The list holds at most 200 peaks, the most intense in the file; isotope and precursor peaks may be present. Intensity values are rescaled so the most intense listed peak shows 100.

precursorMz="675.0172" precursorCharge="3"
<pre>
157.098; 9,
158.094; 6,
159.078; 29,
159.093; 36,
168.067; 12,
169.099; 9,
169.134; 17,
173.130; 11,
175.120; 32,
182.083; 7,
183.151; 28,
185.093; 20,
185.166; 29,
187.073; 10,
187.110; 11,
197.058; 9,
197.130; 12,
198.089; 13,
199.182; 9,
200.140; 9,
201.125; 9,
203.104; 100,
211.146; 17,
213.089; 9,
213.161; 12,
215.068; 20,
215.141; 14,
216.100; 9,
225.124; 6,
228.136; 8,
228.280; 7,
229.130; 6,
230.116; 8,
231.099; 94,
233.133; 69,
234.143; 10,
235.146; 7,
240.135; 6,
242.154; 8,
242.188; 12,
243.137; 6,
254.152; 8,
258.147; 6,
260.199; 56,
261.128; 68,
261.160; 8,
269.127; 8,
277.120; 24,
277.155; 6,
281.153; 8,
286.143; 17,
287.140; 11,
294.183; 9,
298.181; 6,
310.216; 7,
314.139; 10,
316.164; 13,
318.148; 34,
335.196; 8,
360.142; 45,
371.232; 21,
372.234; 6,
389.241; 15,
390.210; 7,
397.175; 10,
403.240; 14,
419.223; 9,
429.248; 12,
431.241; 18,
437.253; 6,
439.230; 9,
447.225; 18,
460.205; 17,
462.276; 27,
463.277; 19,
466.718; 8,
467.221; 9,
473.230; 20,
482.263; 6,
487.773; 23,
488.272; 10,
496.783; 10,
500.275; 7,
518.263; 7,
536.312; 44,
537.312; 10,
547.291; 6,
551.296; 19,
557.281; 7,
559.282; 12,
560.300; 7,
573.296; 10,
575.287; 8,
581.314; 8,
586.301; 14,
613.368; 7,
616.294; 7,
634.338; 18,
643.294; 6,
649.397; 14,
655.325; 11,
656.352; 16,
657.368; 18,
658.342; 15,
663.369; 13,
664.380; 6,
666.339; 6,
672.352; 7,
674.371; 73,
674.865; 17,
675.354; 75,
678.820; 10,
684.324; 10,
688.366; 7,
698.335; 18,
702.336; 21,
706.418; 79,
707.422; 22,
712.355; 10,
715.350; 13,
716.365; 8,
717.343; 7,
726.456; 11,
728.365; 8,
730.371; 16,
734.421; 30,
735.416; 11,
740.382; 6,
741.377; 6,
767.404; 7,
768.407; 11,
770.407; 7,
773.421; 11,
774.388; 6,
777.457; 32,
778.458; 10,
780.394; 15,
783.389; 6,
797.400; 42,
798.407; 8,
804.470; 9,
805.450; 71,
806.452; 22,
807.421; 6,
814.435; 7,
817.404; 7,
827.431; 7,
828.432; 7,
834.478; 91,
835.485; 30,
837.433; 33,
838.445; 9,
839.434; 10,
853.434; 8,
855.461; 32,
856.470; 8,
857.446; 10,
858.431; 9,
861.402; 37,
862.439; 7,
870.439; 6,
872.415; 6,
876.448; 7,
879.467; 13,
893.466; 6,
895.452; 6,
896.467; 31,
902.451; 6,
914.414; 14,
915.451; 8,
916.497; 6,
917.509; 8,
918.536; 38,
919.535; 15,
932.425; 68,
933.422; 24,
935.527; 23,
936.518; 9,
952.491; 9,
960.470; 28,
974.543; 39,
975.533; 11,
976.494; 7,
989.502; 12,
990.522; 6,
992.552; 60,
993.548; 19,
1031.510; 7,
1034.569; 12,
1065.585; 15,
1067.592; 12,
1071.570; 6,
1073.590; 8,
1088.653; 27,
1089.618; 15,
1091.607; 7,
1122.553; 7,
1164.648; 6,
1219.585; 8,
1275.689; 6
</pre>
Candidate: TEELKESDVGTGAGLFEIK, 99%
Calculated mass: 2022.0157 Da | Explained intensity: 36% | Protein: T-complex protein 1 subunit gamma (101744569, A0A8R1WM51) | Location: 336-354 | Protein's organism: Bombyx mori | Observed mass: 2022.030 Da
Fragment annotation:
y2: 260.199
y3: 389.241
y4: 536.312
y5: 649.397
y6: 706.418
y7: 777.457
y8: 834.478
y9: 935.527
y10: 992.552
y10²⁺: 496.783
y11: 1091.607
b2: 231.099
b3: 360.142
b4: 473.230
b6: 730.371
b7: 817.404
b8: 932.425
b8²⁺: 466.718
y2-H2O: 242.188
y3-H2O: 371.232
y9-H2O: 917.509
y10-H2O: 974.543
y10-H2O²⁺: 487.773
y15-NH3²⁺: 767.404
y18-H2O²⁺: 952.491
b2-H2O: 213.089
b6-H2O: 712.355
b8-H2O: 914.414
b14-H2O²⁺: 678.820
a2: 203.104
int(GTG-H2O): 198.089
int(GTG): 216.100
int(TGA): 230.116
int(VGT-H2O): 240.135
int(AGL): 242.154
int(VGT): 258.147
int(GTGA): 287.140
int(GLFE): 447.225
int(KESD): 460.205
int(EELK): 500.275
y3-H2O isotope: 372.234
b8²⁺ isotope: 467.221
y10-H2O²⁺ isotope: 488.272
y4 isotope: 537.312
y6 isotope: 707.422
y7 isotope: 778.458
y8 isotope: 835.485
b8 isotope: 933.422
y10 isotope: 993.548
Likely interfering peptide: IVSM[Oxidation]HALSPIVYM[Oxidation]NYVR, charge 3, m/z 675.69; its peaks: y1 175.120, b2 213.161, y3 437.253, y4 551.296, b6 655.325, y5 698.335, b7 768.407, y6 861.402, y7 960.470, b10 1065.585, b11 1164.648

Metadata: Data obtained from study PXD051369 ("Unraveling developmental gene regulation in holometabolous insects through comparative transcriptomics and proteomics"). organism=Bombyx mori. Experimental condition: material: whole animal; time: egg, freshly laid (white); stage: egg. Digestion: trypsin. Tandem mass spectra were obtained on Orbitrap Exploris 480 by means of HCD fragmentation.